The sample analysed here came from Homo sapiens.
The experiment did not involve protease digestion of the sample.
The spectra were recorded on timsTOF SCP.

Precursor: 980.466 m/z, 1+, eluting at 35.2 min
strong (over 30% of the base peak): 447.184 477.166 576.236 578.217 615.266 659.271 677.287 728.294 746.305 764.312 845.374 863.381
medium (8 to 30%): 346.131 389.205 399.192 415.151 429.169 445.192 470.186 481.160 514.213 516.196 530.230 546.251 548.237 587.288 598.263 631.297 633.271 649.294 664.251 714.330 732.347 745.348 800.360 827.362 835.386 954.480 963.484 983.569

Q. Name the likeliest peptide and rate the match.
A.
- VMTDETSVV (confidence 99%)

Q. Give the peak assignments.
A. 649.29: y6+ | 447.18: b4+ | 576.24: b5+ | 677.29: b6+ | 764.31: b7+ | 863.38: b8+ | 631.30: y6-H2O+ | 732.35: y7-H2O+ | 429.17: b4-H2O+ | 659.27: b6-H2O+ | 746.31: b7-H2O+ | 845.37: b8-H2O+ | 548.24: a5+ | 835.39: a8+ | 477.17: internal MTDE